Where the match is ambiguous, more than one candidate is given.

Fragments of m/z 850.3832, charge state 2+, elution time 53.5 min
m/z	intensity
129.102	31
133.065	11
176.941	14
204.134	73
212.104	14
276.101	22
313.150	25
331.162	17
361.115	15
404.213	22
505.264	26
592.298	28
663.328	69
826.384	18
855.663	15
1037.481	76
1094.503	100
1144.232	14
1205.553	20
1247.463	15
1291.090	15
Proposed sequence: TTQM[+15.9949]QGPNYASTAEGK
Reliability: almost certain
Mods: oxidation on M4 | Molecular formula: C69H110N20O28S | Precursor mass error: -0.0 ppm | Matched intensity: 85% | Backbone bonds with an ion: 9 of 15 | Observed mass: 1698.752 Da | Cleavage: one end was not made by the enzyme
Marked peaks: 129.10 y1-H2O, 204.13 y2, 212.10 int. PN, 276.10 int. QM[+15.9949], 313.15 b3-H2O, 331.16 b3, 404.21 y4, 505.26 y5, 592.30 y6, 663.33 y7, 826.38 y8, 1037.48 y10, 1094.50 y11, 1205.55 y12-NH3

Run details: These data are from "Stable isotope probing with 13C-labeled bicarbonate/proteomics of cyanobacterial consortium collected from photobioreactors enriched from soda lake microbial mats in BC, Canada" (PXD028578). Stable isotope probing with 13C-bicarbonate combined with metaproteomics was used to follow carbon transfer from the cyanobacterium Candidatus Phormidium alkaliphilum to heterotrophic members of an alkaliphilic soda-lake consortium. Cultures from a stirred photobioreactor received 2% 13C bicarbonate under a 16:8 h light:dark cycle. Samples were taken initially and at the end of each day and night over two days. Sample details: organism: cyanobacterial consortium (Candidatus Phormidium alkaliphilum with heterotrophic bacteria); material: cell pellet; treatment: 13C-bicarbonate (2% 13C); setting: stirred photobioreactor, 16:8 h light:dark. The protease here was trypsin. Fragment spectra were generated by HCD and measured on Q Exactive.